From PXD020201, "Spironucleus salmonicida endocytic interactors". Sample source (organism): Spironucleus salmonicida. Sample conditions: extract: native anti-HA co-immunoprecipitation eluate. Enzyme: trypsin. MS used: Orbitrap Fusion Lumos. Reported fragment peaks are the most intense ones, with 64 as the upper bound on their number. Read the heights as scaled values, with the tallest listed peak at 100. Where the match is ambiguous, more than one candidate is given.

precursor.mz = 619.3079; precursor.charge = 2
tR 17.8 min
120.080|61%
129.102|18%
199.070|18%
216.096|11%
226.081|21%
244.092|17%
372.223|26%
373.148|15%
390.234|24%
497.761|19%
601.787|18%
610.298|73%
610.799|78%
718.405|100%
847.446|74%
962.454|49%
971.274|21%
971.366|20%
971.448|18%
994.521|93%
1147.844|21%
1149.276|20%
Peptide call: ENFESQLKDK [90%]
Calculated mass: 1236.5986 Da
Precursor mass error: +2.1 ppm
Cleavages seen: 4 of 9
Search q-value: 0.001
Protein match: lysine--tRNA ligase (SS50377_15012, V6LKV0)
Observed mass: 1236.601 Da
Residues the ladder does not order: E1-N2, S5-L7, K8-K10
Peak annotations: 120.080: immonium F | 129.102: y1-H2O | 216.096: a2 | 226.081: b2-H2O | 244.092: b2 | 372.223: y3-H2O | 373.148: b3-H2O | 390.234: y3 | 497.761: y8^2+ | 610.298: prec-H2O^2+ | 610.799: prec-H2O^2+ iso1 | 718.405: y6 | 847.446: y7 | 994.521: y8